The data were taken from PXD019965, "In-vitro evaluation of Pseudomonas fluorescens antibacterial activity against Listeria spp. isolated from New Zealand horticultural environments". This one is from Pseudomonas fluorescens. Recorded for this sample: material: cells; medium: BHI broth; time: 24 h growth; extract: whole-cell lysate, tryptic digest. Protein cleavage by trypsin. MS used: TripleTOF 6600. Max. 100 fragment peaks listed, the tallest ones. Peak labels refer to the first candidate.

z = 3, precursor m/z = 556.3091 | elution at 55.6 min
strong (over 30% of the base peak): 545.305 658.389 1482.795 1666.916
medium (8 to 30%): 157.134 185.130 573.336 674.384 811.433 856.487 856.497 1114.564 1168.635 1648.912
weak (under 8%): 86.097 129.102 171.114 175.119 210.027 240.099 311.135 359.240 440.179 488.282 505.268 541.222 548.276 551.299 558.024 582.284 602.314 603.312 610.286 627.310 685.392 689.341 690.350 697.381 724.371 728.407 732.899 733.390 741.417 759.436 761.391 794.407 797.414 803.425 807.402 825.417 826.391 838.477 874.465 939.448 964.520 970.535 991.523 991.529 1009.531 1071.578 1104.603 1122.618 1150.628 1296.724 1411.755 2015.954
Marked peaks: 175.119 is y1 +R; 359.240 is y3 +IA; 488.282 is y4 +E; 545.305 is y5 +G; 658.389 is y6 +L; 759.436 is y7 +T; 856.487 is y8 +P; 970.535 is y9 +N; 1071.578 is y10 +T; 1168.635 is y11 +P; 1296.724 is y12 +K; 1411.755 is y13 +D; 1482.795 is y14 +A; 185.130 is b2 +AI; 697.381 is b7; 811.433 is b8 +N; 1009.531 is b10 +PT; 505.268 is b10^2; 1122.618 is b11 +L; 741.417 is y7-18; 838.477 is y8-18; 1150.628 is y11-18; 732.899 is y14-18^2; 733.390 is y14-17^2; 794.407 is b8-17; 991.523 is b10-18; 1104.603 is b11-18; 157.134 is a2; 1666.916 is precursor; 171.114 is int LG; 86.097 is Imm-L/I
Match: AIADKPTNPTLGEIAR
Match confidence: 99%
Lower-ranked matches: none
Modified residues: none
Formula: C72H123N21O24
Error: +0.3 ppm
Share of listed intensity explained: 77%
Bond coverage: 13 of 15
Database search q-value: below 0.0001
Observed mass: 1665.905 Da